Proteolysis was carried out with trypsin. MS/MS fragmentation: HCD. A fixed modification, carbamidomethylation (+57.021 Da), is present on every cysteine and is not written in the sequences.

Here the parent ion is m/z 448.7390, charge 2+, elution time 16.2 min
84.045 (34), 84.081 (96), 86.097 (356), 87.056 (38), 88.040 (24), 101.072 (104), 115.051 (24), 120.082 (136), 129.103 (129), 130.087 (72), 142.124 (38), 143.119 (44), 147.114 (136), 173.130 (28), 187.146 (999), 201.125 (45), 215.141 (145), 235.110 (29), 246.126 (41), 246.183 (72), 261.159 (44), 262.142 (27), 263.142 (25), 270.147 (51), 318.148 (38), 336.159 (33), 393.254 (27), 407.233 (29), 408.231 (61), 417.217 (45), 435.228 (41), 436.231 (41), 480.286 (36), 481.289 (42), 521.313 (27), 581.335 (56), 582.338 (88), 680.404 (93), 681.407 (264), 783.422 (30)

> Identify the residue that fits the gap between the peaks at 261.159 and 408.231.
It works out to 147.072, which fits phenylalanine (F) (residue mass 147.068).

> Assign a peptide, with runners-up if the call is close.
  NNFLFNK | 0.98

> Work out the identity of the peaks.
86.097 -> L/I immonium; 147.114 -> y1; 120.082 -> F immonium; 129.103 -> y1-H2O; 84.081 -> K-NH3 immonium; 130.087 -> y1-NH3; 408.231 -> y3; 261.159 -> y2; 87.056 -> a1; 521.313 -> y4

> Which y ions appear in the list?
y1, y2, y3 and y4.